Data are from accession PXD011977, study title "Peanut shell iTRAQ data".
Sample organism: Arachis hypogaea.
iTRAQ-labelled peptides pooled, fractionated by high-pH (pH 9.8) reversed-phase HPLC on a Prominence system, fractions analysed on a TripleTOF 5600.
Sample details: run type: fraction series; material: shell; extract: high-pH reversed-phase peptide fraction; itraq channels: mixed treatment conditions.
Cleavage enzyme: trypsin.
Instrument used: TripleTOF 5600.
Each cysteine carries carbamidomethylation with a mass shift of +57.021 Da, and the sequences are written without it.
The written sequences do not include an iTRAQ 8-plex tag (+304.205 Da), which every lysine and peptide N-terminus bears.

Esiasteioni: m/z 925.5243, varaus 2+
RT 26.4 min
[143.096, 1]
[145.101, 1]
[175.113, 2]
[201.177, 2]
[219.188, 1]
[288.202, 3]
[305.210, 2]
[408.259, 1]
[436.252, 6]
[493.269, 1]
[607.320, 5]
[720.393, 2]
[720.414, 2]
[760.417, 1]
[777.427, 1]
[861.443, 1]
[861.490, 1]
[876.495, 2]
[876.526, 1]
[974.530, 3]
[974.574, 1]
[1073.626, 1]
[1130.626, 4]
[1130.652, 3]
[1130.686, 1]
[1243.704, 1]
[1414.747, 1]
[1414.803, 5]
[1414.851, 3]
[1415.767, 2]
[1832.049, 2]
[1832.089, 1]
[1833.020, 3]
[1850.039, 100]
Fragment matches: b1 (436.252); b3 (607.320); y11 (1130.626); y2 (288.202); y9 (974.530); b4 (720.393); b12-H2O (1415.767); b6 (876.495); b5 (777.427); y8 (861.443); y14 (1414.747); y12 (1243.704); a1 (408.259); b2 (493.269)
Best match: MGNIGVLTGTQGEIR [99%]
Modified residues: only the fixed ones
Chemical formula: C71[13C]7H136N23[15N]O25S
Error: +16.5 ppm
Matched intensity: 21%
Cleavages seen: 8 of 14
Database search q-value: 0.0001
From protein: peroxidase (Ahy_A04g020868, A0A445DIV1)